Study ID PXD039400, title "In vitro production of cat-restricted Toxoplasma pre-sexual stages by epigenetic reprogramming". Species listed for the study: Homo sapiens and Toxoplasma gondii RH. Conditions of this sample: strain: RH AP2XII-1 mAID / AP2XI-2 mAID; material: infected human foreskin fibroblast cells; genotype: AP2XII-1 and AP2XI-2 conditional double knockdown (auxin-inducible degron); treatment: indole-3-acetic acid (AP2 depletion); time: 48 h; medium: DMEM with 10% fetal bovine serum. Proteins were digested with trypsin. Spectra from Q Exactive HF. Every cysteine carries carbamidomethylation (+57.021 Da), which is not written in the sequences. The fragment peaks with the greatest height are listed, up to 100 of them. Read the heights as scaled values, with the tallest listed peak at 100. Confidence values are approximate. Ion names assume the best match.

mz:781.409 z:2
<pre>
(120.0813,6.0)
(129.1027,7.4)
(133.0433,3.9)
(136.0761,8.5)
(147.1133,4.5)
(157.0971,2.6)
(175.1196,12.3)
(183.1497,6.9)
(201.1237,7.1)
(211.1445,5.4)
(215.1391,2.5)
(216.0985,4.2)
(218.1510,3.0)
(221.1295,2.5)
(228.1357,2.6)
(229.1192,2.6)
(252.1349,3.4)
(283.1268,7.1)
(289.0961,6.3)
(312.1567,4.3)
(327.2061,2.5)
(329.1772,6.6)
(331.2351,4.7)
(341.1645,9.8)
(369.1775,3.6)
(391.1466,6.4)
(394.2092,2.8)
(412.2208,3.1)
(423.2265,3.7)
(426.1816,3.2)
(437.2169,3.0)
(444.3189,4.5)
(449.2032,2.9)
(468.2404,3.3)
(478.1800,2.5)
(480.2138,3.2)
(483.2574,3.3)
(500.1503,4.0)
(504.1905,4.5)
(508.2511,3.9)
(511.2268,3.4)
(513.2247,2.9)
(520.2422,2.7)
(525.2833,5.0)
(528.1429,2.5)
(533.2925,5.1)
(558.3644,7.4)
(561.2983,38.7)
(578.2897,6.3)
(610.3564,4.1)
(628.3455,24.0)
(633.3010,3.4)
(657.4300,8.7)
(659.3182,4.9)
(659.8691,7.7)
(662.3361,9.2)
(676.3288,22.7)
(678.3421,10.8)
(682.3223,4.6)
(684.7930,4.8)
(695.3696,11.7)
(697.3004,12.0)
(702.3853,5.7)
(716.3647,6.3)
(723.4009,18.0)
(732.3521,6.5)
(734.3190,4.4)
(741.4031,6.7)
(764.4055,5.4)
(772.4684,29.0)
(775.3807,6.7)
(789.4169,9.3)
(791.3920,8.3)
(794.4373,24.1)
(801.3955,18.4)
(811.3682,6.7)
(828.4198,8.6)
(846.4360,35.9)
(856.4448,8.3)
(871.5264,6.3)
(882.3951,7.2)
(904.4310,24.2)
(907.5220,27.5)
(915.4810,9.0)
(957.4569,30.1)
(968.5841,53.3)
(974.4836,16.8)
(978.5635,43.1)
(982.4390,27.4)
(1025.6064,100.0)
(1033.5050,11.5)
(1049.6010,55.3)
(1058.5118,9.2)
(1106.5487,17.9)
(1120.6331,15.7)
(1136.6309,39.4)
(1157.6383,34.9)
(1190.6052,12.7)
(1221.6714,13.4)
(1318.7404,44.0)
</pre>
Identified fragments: 147.11 y_1 | 218.15 y_2 | 331.24 y_3 | 444.32 y_4 | 558.36 y_5 | 657.43 y_6 | 772.47 y_7 | 871.53 y_8 | 968.58 y_9 | 1025.61 y_10 | 129.10 y_1-H2O | 201.12 y_2-NH3 | 1136.63 y_11-NH3 | 391.15 b_3-H2O | 221.13 a_2 | 312.16 int. PVD | 327.21 int. VNI | 369.18 int. GPVD | 120.08 Imm-F | 133.04 Imm-C(cam)
Sequence: FTCQGPVDVNILAK (firm, 99%)
Mods: only the fixed ones | Calculated monoisotopic mass: 1560.7970 Da | Share of listed intensity explained: 25% | Backbone bonds with an ion: 10 of 13 | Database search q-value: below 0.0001 | From protein: Slit homolog 2 protein (SLIT2, O94813) | Location: 905-918 | Neutral mass: 1560.803 Da | Order taken from the database: F1-Q4